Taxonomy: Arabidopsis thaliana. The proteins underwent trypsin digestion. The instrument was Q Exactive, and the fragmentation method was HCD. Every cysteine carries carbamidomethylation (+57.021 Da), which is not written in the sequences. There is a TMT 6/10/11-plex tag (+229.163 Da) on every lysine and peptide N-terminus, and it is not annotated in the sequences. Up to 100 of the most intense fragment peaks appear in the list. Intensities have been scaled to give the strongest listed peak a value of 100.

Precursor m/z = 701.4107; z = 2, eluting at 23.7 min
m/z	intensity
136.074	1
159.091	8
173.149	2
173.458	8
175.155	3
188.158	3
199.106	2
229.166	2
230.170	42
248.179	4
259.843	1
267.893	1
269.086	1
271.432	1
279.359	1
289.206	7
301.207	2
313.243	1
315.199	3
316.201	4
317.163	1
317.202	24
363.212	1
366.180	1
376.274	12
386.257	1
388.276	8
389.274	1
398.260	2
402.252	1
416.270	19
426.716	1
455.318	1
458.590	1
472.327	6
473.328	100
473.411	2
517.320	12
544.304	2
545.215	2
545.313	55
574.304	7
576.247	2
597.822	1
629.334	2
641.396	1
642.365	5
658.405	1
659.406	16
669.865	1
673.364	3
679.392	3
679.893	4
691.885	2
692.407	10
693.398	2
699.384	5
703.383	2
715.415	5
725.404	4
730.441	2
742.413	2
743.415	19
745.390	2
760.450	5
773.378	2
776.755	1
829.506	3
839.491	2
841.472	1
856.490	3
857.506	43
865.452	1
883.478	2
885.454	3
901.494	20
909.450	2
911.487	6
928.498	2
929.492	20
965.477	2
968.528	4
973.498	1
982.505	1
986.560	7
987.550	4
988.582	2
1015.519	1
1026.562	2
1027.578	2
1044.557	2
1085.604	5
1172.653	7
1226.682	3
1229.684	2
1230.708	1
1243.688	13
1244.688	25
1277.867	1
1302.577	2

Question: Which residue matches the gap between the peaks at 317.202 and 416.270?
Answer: The gap comes to 99.068. The residue that fits is valine (V), residue mass 99.068.

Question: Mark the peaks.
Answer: y1 = 376.27 | y2 = 473.33 | y3 = 659.41 | y4 = 760.45 | y5 = 857.51 | b1 = 317.20 | b2 = 416.27 | b3 = 545.31 | b4 = 642.37 | b5 = 743.42 | b6 = 929.49 | y2-H2O = 455.32 | y3-H2O = 641.40 | y5-H2O = 839.49 | b2-H2O = 398.26 | b5-H2O = 725.40 | b6-H2O = 911.49 | a1 = 289.21 | a2 = 388.28 | a3 = 517.32 | a5 = 715.42 | a6 = 901.49 | precursor-H2O²⁺ = 692.41 | int(PT) = 199.11 | imm(W) = 159.09 | intact tag = 230.17

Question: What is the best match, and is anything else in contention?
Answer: SVEPTWPK
Est. probability: 0.99